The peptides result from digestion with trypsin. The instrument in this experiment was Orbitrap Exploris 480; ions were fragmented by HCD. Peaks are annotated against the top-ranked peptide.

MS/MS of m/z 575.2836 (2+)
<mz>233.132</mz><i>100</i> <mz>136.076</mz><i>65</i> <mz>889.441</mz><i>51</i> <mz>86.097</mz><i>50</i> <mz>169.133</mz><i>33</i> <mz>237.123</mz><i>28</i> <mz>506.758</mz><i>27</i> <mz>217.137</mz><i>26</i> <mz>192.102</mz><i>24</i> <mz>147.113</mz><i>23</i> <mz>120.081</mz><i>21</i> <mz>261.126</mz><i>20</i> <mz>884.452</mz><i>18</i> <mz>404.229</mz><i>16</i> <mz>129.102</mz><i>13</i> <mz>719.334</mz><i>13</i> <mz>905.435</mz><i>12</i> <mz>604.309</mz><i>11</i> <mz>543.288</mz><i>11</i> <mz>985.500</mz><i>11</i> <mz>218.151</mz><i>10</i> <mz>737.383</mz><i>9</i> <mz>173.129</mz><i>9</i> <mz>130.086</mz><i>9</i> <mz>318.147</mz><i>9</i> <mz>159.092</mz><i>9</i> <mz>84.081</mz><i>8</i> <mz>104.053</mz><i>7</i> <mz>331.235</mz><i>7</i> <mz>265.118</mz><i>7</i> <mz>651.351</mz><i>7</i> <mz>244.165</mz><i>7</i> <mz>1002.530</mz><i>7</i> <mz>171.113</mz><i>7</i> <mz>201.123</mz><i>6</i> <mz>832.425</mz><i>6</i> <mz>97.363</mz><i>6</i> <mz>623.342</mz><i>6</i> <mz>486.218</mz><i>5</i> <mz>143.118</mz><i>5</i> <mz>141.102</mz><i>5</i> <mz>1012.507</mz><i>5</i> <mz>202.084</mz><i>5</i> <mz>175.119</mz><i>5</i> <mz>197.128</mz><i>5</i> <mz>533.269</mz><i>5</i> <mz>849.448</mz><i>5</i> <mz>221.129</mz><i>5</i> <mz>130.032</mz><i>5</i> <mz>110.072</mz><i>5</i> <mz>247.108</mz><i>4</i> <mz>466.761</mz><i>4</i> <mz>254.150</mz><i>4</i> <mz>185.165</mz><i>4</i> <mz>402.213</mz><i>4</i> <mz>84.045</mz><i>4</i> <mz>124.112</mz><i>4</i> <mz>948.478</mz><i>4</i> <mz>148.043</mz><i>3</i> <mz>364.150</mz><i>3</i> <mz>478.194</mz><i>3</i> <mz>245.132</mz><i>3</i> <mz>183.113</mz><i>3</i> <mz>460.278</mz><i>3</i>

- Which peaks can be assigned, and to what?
  84.05 is immonium E-H2O, 84.08 is immonium K-NH3, 86.10 is immonium L/I, 104.05 is immonium M, 129.10 is y(1)-H2O, 130.09 is y(1)-NH3, 143.12 is internal IG-CO, 147.11 is y(1), 159.09 is immonium W, 171.11 is internal IG, 197.13 is b(2)-CH4SO, 201.12 is y(2)-NH3, 218.15 is y(2), 233.13 is a(2), 254.15 is b(3)-CH4SO, 261.13 is b(2), 318.15 is b(3), 404.23 is y(3), 533.27 is y(4), 543.29 is precursor-CH4SO^2, 604.31 is y(5), 719.33 is y(6), 832.43 is y(7), 889.44 is y(8), 985.50 is y(9)-NH3, 1002.53 is y(9)

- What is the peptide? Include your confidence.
  M[+15.9949]IGLDAEWAK (prob. 99%)

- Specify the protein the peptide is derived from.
  L-aspartate-binding protein / L-glutamate-binding protein / L-glutamine-binding protein / L-asparagine-binding protein (Pden_0793, A1B061), residues 287 to 296.